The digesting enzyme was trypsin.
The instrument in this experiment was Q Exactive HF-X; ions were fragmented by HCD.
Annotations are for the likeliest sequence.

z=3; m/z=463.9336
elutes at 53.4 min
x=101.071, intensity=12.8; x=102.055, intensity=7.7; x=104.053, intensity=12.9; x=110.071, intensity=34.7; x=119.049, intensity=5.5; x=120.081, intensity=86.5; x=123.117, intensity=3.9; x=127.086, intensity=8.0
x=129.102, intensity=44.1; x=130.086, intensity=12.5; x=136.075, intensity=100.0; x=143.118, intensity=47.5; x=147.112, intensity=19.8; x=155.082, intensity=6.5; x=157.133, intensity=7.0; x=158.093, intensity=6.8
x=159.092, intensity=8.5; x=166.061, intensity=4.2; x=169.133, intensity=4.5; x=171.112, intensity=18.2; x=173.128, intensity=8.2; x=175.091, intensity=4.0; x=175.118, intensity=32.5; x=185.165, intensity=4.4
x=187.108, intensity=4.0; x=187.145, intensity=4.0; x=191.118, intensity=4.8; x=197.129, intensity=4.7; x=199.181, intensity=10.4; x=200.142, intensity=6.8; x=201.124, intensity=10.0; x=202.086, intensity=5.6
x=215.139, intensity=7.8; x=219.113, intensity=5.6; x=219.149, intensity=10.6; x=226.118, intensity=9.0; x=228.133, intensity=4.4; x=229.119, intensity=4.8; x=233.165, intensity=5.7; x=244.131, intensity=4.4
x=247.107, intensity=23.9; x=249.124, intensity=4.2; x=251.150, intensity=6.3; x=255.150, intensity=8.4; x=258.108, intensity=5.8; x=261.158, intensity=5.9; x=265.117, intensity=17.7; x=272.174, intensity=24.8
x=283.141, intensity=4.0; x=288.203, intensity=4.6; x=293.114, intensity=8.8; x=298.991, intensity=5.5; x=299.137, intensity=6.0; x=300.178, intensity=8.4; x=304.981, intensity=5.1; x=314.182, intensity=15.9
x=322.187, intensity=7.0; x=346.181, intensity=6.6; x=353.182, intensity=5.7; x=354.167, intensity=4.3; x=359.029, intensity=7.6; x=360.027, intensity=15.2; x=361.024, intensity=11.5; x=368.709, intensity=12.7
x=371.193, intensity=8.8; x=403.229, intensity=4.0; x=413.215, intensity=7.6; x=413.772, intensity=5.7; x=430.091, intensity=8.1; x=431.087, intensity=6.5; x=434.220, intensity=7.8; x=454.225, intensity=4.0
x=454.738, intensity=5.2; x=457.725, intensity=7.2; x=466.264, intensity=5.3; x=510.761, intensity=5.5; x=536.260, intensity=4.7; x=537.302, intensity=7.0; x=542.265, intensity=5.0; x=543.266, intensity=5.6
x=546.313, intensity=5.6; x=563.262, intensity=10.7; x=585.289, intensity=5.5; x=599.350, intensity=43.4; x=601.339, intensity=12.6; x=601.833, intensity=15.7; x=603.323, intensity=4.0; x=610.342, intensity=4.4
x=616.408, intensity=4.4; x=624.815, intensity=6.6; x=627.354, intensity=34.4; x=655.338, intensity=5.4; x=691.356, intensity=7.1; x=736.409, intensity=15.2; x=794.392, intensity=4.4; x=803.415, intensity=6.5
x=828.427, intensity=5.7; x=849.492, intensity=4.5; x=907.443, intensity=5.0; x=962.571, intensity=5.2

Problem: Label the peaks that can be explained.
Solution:
m/z 101.071: imm. Q
m/z 102.055: imm. E
m/z 110.071: imm. H
m/z 143.118: a2
m/z 158.093: y1-NH3
m/z 171.112: b2
m/z 175.118: y1
m/z 300.178: y5(2+)
m/z 353.182: QEL-H2O internal
m/z 368.709: y6(2+)
m/z 371.193: QEL internal
m/z 403.229: y3
m/z 537.302: y9-H2O(2+)
m/z 546.313: y9(2+)
m/z 599.350: y5
m/z 601.339: y10-H2O(2+)
m/z 601.833: y10-NH3(2+)
m/z 610.342: y10(2+)
m/z 736.409: y6
m/z 849.492: y7
m/z 962.571: y8

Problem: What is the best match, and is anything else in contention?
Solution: AVQELIHPVVER (confident, 99%)

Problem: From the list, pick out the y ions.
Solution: y1, y3, y5, y6, y7, y8, y9 and y10.